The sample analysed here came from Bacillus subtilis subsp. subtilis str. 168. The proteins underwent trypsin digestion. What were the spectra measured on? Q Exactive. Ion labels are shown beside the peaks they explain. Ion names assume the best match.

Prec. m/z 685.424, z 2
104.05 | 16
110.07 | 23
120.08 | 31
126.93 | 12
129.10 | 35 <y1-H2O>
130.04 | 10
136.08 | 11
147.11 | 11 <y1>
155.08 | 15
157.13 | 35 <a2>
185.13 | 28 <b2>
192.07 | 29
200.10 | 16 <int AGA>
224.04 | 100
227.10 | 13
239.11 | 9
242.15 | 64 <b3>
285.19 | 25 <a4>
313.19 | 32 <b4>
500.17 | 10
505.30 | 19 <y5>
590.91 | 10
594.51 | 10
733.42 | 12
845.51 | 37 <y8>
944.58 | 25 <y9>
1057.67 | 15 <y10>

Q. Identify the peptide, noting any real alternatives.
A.
#1 IAGALVLNIGTLSK [0.99]

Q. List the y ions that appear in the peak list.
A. y1, y5, y8, y9 and y10.